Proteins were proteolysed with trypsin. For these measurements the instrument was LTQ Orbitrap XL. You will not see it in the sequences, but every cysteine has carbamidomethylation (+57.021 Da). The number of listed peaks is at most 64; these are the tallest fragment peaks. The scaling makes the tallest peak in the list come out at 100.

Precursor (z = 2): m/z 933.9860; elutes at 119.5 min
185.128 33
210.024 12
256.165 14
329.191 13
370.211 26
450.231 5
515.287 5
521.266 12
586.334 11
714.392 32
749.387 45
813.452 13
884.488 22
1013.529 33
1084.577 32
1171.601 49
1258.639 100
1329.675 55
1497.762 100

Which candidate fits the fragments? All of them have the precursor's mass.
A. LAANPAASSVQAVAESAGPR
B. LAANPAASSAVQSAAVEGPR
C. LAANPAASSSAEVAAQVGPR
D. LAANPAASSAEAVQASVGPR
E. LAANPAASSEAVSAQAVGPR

Select D (LAANPAASSAEAVQASVGPR). The b and y ions that match come to 10 for A, 11 for B, 10 for C, 16 for D and 11 for E.

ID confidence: 0.99
Peak annotations: 185.128 [b2], 256.165 [b3], 329.191 [y3], 370.211 [b4], 450.231 [b5-NH3], 515.287 [y5], 521.266 [b6-NH3], 586.334 [y6], 714.392 [y7], 749.387 [y16++], 813.452 [y8], 884.488 [y9], 1013.529 [y10], 1084.577 [y11], 1171.601 [y12], 1258.639 [y13], 1329.675 [y14], 1497.762 [y16]